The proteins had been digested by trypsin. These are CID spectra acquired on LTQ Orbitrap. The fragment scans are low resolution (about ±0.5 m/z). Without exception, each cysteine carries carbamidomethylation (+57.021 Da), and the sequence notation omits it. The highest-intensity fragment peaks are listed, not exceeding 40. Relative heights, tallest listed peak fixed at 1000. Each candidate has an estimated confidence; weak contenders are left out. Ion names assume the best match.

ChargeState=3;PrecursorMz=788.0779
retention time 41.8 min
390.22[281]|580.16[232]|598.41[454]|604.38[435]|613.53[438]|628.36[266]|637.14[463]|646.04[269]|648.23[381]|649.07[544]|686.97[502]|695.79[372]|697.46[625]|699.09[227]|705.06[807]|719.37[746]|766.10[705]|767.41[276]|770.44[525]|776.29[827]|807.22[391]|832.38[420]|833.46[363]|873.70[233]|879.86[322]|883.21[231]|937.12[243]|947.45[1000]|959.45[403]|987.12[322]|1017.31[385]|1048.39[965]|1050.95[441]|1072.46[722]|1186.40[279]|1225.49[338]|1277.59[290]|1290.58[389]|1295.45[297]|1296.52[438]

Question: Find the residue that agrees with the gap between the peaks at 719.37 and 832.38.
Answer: The distance between the peaks is 113.01, which fits the residue mass of leucine or isoleucine (L/I), 113.08.

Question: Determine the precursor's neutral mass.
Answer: 2361.212 Da, the result of (m/z minus 1.00728) times 3.

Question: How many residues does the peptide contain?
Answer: Number of residues: 21.

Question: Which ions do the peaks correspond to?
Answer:
* 390.22 = y3
* 598.41 = b6
* 604.38 = y5
* 646.04 = y11^2
* 697.46 = b7
* 719.37 = y6
* 766.10 = b14^2
* 776.29 = y13^2
* 832.38 = y7
* 879.86 = b16^2
* 883.21 = y15^2
* 947.45 = y8
* 959.45 = b9
* 987.12 = b18^2
* 1017.31 = y18^2
* 1048.39 = y9
* 1050.95 = b19^2
* 1072.46 = b10
* 1186.40 = b11
* 1290.58 = y11

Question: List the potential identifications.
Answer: AKEGLVVDFINQTDLDTIQDK
Posterior probability: 99%

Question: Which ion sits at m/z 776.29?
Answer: m/z 776.29 = y13^2; the last 13 residues (FINQTDLDTIQDK), charge 2+.

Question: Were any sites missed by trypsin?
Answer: Cleavage did not occur after K2; the total is 1.

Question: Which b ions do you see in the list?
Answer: b6, b7, b9, b10, b11, b14, b16, b18 and b19.

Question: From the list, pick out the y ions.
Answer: y3, y5, y6, y7, y8, y9, y11, y13, y15 and y18.